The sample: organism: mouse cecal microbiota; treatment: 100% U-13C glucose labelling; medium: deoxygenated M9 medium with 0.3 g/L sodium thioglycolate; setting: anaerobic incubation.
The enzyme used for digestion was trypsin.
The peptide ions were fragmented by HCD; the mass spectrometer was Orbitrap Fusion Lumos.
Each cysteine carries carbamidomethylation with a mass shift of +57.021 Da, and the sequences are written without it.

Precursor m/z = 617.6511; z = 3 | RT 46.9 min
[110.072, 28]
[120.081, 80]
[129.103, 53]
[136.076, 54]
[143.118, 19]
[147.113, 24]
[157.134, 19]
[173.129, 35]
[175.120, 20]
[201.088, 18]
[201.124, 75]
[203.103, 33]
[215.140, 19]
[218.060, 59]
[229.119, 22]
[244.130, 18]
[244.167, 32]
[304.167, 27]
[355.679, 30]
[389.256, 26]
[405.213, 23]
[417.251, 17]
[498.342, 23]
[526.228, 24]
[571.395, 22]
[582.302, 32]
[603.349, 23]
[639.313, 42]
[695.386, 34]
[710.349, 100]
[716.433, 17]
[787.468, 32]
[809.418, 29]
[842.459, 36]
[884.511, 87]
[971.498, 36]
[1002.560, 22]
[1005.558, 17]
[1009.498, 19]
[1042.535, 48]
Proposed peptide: HSETALAVAQFLDSHPK
Estimated probability: 90%
Alternative assignments: none
Modified residues: none
Molecular formula: C82H127N23O26
Theoretical neutral mass: 1849.9323 Da
Error: -0.4 ppm
Share of listed intensity explained: 40%
Order not shown by the fragments: H1-A5, Q10-H15
Ions assigned: 710.349 is b7 | 120.081 is Imm-F | 129.103 is y1-H2O | 1042.535 is y9 | 639.313 is b6 | 971.498 is y8 | 244.167 is y2 | 355.679 is b7 2+ | 809.418 is b8 | 110.072 is Imm-H | 147.113 is y1 | 526.228 is b5 | 405.213 is b8 2+